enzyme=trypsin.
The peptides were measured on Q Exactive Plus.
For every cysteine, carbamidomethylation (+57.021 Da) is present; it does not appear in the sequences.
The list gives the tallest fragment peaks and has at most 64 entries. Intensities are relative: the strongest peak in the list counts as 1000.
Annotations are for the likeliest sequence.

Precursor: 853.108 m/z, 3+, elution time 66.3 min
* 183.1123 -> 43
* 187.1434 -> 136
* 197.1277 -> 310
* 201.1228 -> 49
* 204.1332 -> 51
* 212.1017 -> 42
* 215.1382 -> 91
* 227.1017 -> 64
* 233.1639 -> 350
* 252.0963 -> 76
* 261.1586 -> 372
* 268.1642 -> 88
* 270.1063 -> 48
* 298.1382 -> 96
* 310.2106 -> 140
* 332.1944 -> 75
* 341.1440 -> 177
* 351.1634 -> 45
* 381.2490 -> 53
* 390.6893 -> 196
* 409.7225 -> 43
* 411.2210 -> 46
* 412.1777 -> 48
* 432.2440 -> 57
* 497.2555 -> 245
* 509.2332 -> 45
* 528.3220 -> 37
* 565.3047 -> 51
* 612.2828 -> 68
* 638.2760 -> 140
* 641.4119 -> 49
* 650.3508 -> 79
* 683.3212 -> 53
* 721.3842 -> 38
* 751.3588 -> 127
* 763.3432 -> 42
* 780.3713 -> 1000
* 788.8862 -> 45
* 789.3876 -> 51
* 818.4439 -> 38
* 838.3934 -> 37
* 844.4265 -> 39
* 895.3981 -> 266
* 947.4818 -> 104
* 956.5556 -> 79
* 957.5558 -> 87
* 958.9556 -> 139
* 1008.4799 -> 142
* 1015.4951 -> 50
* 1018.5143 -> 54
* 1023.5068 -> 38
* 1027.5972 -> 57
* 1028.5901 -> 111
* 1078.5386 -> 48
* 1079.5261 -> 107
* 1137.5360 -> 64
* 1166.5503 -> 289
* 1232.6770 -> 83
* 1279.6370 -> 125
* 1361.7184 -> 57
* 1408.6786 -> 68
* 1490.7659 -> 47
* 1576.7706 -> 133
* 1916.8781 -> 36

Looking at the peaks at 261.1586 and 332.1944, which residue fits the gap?
Subtraction gives 71.0358, which matches the residue mass of alanine (A) (71.0371).

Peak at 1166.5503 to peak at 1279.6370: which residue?
The peaks are 113.0867 apart, matching leucine or isoleucine (L/I) with residue mass 113.0841.

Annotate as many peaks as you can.
497.2555,y4
612.2828,y5 +D
683.3212,y6 +A
780.3713,y7 +P
390.6893,y7++
895.3981,y8 +D
1008.4799,y9 +L
1079.5261,y10 +A
1166.5503,y11 +S
1279.6370,y12 +I
1408.6786,y13 +E
1576.7706,y15 +PA
788.8862,y15++
958.9556,y18++ +PEN
1015.4951,y19++ +L
261.1586,b2 +FL
332.1944,b3 +A
528.3220,b5 +PV
763.3432,y7-NH3
233.1639,a2
183.1123,internal IS-H2O
197.1277,internal PV
201.1228,internal IS
212.1017,internal NP
227.1017,internal PE
268.1642,internal APV
298.1382,internal PAE
310.2106,internal PVL
341.1440,internal PEN
381.2490,internal LAPV
411.2210,internal PAEI
412.1777,internal ENPA
509.2332,internal PENPA
638.2760,internal PENPAE
650.3508,internal PVLPEN
789.3876,y15++ isotope

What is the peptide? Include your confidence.
  FLAPVLPENPAEISALDPADQGHR 0.99

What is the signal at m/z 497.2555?
m/z 497.2555 = y4; the last 4 residues (QGHR), charge 1+.

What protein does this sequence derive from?
NADH dehydrogenase [ubiquinone] iron-sulfur protein 4, mitochondrial (PHATRDRAFT_48767, B7G8A8), residues 124 to 147.

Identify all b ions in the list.
b2, b3 and b5.

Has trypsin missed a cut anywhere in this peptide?
Missed cleavages: none.